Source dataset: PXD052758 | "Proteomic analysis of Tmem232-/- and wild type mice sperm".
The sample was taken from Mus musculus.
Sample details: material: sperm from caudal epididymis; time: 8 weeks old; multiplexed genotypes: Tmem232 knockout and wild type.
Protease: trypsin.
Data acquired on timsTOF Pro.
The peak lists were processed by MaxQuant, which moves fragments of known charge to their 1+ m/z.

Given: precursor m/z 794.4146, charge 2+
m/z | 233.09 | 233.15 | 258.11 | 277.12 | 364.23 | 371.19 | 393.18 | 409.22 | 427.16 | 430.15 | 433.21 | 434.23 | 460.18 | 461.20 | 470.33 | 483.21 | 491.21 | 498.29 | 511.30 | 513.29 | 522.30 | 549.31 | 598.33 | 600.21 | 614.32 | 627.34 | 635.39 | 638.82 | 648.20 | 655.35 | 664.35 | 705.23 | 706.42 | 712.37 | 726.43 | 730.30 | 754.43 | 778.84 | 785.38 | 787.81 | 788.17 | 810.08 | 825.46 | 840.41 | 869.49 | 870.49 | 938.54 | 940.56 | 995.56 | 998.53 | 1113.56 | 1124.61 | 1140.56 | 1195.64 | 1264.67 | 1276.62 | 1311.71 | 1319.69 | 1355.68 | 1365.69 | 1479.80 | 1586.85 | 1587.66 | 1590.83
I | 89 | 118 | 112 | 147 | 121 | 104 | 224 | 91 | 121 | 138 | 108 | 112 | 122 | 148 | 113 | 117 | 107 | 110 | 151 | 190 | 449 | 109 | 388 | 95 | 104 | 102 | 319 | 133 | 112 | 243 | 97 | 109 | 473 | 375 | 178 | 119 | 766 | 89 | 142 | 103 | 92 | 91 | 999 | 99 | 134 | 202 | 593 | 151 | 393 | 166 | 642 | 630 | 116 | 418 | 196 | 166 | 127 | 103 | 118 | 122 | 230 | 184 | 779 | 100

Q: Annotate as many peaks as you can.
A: y2 +TI = 233.15; y3 +C(cam) = 393.18; b3 +LIH = 364.23; b4 +F = 511.30; b5 +S = 598.33; b6 +G = 655.35; b7 +V = 754.43; b8 +A = 825.46; b9 +L = 938.54; b10 +G = 995.56; b10^2 = 498.29; b11 +E = 1124.61; b12 +A = 1195.64; b13 +C(cam) = 1355.68; a7 = 726.43; int. ALGE = 371.19

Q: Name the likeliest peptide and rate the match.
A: LIHFSGVALGEAC(cam)TI
Confidence: 99%
Alternative assignments: n/a

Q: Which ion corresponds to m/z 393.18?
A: m/z 393.18 is due to y3, that is, the last 3 residues (CTI), charge 1+.

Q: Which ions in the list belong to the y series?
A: y2 and y3.